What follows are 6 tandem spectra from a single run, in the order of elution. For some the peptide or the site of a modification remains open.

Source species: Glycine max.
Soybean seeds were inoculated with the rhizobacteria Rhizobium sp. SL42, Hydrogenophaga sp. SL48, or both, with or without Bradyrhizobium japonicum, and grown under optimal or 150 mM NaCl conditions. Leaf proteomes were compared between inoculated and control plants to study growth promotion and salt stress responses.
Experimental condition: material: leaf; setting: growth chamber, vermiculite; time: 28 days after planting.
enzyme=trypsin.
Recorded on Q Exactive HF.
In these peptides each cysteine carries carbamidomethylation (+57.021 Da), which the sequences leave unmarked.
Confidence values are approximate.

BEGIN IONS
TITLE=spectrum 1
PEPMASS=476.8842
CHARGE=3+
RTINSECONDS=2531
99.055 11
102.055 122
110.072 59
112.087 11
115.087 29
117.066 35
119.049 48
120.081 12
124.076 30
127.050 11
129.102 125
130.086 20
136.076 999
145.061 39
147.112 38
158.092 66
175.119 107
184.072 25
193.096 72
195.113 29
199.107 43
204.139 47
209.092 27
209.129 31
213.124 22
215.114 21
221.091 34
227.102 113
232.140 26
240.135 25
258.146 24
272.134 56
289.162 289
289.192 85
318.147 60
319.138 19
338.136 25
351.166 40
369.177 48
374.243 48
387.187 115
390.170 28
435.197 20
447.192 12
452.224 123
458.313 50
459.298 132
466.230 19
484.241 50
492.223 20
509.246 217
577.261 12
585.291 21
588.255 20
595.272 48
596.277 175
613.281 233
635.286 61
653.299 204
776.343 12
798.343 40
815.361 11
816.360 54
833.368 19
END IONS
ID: KEEPEYGSGYGGR (confident)
Marked peaks:
y1 175.119
y2 232.140
y3 289.162
y4 452.224
y5 509.246
y6 596.277
y7 653.299
y8 816.360
b2 258.146
b3 387.187
b4 484.241
b5 613.281
b6 776.343
b7 833.368
y1-NH3 158.092
y2-NH3 215.114
y3-NH3 272.134
y4-NH3 435.197
y5-NH3 492.223
y7-H2O 635.286
y7-H2O++ 318.147
y8-H2O 798.343
b2-H2O 240.135
b3-H2O 369.177
b4-H2O 466.230
b5-H2O 595.272
b7-H2O 815.361
a5 585.291
GS-CO internal 117.066
GS-H2O internal 127.050
GS internal 145.061
YG-CO internal 193.096
EP-CO internal 199.107
EP-H2O internal 209.092
YG internal 221.091
EP internal 227.102
imm. E 102.055
imm. R-NH3 112.087
imm. Y 136.076

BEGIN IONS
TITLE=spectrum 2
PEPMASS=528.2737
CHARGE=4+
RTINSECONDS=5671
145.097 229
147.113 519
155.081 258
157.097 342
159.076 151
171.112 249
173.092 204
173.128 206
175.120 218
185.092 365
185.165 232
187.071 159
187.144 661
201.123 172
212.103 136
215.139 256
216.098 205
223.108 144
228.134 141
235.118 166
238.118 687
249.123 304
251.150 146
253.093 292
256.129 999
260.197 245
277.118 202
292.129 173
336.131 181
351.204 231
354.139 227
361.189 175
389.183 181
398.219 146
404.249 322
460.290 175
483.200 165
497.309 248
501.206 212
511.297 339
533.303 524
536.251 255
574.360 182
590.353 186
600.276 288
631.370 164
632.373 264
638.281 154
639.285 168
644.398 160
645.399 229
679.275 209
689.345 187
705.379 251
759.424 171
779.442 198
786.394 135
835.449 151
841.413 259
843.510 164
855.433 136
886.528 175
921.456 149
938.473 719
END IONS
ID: ATTLPSGFFIHPSGADHNIK (probable)
Marked peaks:
y1 147.113
y2 260.197
y4 511.297
y8 841.413
y9 938.473
b2 173.092
y9-NH3 921.456
b2-H2O 155.081
b3-H2O 256.129
a2 145.097
SGA internal 216.098
SGF internal 292.129
PSGF internal 389.183
FIH internal 398.219
PSGFF internal 536.251

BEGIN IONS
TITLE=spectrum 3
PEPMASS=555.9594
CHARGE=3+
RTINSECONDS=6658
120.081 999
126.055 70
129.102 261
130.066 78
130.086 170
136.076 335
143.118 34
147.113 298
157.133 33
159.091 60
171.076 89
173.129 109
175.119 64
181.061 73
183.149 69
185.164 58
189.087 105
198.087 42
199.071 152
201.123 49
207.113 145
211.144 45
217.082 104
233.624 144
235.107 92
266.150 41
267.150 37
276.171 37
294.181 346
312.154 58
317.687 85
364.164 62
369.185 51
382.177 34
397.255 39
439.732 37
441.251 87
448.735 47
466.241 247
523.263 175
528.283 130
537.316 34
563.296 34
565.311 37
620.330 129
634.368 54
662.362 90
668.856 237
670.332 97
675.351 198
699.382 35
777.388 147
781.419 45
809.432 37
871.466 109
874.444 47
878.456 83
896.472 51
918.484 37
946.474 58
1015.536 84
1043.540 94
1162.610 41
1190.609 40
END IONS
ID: ESLPPRDPVFSFFK (confident)
Marked peaks:
y1 147.113
y2 294.181
y3 441.251
y4 528.283
y5 675.351
y7 871.466
y10++ 620.330
y11++ 668.856
b2 217.082
y1-H2O 129.102
y1-NH3 130.086
y2-H2O 276.171
b2-H2O 199.071
b3-H2O 312.154
b6-H2O 662.362
b7-H2O 777.388
b8-H2O 874.444
a2 189.087
SL-CO internal 173.129
LP-CO internal 183.149
SL internal 201.123
FS-CO internal 207.113
LP internal 211.144
FS internal 235.107
FSF-H2O internal 364.164
PRD internal 369.185
FSF internal 382.177
PPRD internal 466.241
PPRDP internal 563.296
PRDPV internal 565.311
imm. F 120.081

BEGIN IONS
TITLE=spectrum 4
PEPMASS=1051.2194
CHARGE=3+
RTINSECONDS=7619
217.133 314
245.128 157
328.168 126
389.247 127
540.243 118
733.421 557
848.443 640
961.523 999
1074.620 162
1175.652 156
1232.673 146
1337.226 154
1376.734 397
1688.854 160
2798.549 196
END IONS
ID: VLVPFPSEYLGFNPNTGSGTIIDSGTVITR (probable)
Marked peaks:
y3 389.247
y7 733.421
y8 848.443
y9 961.523
y10 1074.620
y11 1175.652
y12 1232.673
y14 1376.734
y17 1688.854
PF-CO internal 217.133
PF internal 245.128

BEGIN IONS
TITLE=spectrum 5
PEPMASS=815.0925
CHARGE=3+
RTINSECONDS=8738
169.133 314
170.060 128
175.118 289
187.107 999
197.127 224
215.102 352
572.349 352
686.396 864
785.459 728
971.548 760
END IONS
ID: DVAPVVGFLATDASEWVNGQIVR (probable)
Marked peaks:
y1 175.118
y5 572.349
y6 686.396
y7 785.459
y8 971.548
b2 215.102
a2 187.107
PV-CO internal 169.133
PV internal 197.127

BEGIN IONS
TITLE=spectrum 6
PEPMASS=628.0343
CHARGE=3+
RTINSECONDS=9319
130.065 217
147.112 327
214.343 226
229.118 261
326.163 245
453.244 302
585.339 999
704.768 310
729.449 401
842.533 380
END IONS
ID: LPFLNPLNMLQVEILK (possible); or LPFLNPINMLQVEILK (unlikely)
I/L variants: identical fragment masses.
Marked peaks for the first candidate:
y1 147.112
y6 729.449
y7 842.533
b5 585.339
VE internal 229.118